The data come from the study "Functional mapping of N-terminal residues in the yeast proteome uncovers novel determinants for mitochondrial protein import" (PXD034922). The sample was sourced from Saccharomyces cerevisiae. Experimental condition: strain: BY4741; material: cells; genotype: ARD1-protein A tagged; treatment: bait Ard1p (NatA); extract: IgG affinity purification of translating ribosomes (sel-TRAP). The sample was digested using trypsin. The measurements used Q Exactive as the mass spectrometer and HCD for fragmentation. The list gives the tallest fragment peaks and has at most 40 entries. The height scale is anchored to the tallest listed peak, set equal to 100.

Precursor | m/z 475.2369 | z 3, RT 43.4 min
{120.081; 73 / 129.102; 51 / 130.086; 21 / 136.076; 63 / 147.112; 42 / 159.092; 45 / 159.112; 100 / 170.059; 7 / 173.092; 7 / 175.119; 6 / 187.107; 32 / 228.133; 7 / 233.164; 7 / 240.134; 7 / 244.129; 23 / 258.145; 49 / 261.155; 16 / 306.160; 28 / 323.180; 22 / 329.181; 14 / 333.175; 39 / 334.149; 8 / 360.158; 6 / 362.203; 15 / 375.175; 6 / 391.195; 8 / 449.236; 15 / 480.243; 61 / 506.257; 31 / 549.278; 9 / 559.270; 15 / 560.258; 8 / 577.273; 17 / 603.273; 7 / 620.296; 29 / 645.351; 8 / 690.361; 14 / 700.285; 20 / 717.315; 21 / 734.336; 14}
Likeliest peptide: WFTAALNNGSTNK [99%]
Modified residues: none | Chemical formula: C63H94N18O20 | Monoisotopic mass: 1422.6892 Da | Intensity explained: 53% | Precursor neutral mass: 1422.689 Da | Stretches of unproven order: W1-F2, T3-A5
Fragment annotation: imm F 120.08 | y1-18 129.10 | y1-17 130.09 | y1 147.11 | imm W 159.09 | y3-17^2+ 173.09 | int(LN) 228.13 | y2-17 244.13 | y2 261.16 | a2 306.16 | b2 334.15 | y3 362.20 | int(FTAA) 391.20 | y4 449.24 | y5 506.26 | a5 549.28 | b5-18 559.27 | b5 577.27 | y6-17 603.27 | y6 620.30 | b6 690.36 | y7-17 717.32 | y7 734.34